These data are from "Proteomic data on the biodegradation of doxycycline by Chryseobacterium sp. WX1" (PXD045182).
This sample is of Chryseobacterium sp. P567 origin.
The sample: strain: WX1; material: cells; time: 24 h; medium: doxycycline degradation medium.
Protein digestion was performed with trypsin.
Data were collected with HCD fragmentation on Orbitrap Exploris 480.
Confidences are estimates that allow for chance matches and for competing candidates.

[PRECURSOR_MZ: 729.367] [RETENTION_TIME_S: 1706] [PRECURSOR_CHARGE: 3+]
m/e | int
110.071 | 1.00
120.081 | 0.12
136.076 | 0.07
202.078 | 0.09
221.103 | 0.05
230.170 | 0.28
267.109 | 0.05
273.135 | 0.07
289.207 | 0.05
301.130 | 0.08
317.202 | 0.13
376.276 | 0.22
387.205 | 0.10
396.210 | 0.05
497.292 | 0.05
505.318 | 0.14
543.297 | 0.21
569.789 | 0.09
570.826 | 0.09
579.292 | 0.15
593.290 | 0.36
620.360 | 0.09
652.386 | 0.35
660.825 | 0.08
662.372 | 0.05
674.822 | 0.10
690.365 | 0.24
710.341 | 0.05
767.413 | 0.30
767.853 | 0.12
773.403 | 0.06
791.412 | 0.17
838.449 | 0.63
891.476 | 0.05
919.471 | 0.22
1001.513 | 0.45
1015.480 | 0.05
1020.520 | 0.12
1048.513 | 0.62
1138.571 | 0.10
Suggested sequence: (tmt)-SPEFTQEHYADFEK(tmt)
P(correct): 99%
Modifications: a TMT 6/10/11-plex tag on the N-terminus and a TMT 6/10/11-plex tag on K14
Chemical formula: C94[13C]8H146N20[15N]2O31
Calculated monoisotopic mass: 2185.0733 Da
Matched intensity: 89%
Neutral mass: 2185.079 Da
Specificity: one end was not made by the enzyme
Peak assignments:
* 110.071 = immonium H
* 120.081 = immonium F
* 136.076 = immonium Y
* 230.170 = tag ion
* 267.109 = int(EH)
* 273.135 = int(HY-CO)
* 289.207 = a1+
* 301.130 = int(HY)
* 317.202 = b1+
* 376.276 = y1+
* 505.318 = y2+
* 543.297 = b3+
* 569.789 = y7++
* 593.290 = b8++
* 652.386 = y3+
* 662.372 = a4+
* 674.822 = b9++
* 690.365 = b4+
* 710.341 = b10++
* 767.413 = y4+
* 767.853 = b11++
* 773.403 = b5-H2O+
* 791.412 = b5+
* 838.449 = y5+
* 891.476 = a6+
* 919.471 = b6+
* 1001.513 = y6+
* 1020.520 = a7+
* 1048.513 = b7+
* 1138.571 = y7+